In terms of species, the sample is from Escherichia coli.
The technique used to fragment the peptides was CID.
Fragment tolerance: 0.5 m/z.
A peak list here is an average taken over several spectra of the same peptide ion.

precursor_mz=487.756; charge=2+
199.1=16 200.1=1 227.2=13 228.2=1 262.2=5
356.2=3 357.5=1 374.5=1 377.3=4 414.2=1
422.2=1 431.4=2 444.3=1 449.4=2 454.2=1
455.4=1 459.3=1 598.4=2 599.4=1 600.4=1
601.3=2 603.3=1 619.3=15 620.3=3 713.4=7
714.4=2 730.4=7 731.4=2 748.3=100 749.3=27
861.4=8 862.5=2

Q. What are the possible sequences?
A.
1. LLEEIDDK | almost certain

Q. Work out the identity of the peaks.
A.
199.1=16 [a2] 200.1=1 [unassigned] 227.2=13 [b2] 228.2=1 [unassigned] 262.2=5 [y2]
356.2=3 [b3] 357.5=1 [unassigned] 374.5=1 [unassigned] 377.3=4 [y3] 414.2=1 [unassigned]
422.2=1 [unassigned] 431.4=2 [unassigned] 444.3=1 [unassigned] 449.4=2 [unassigned] 454.2=1 [unassigned]
455.4=1 [unassigned] 459.3=1 [unassigned] 598.4=2 [b5] 599.4=1 [unassigned] 600.4=1 [unassigned]
601.3=2 [unassigned] 603.3=1 [unassigned] 619.3=15 [y5] 620.3=3 [y5 M+1] 713.4=7 [b6]
714.4=2 [b6 M+1] 730.4=7 [y6-H2O] 731.4=2 [unassigned] 748.3=100 [y6] 749.3=27 [y6 M+1]
861.4=8 [y7] 862.5=2 [y7 M+1]

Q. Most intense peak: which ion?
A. The m/z 748.3 peak is y6, meaning the last 6 residues (EEIDDK), charge 1+.

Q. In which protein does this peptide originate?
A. RecBCD enzyme subunit RecB (recB, P08394), residues 100 to 107.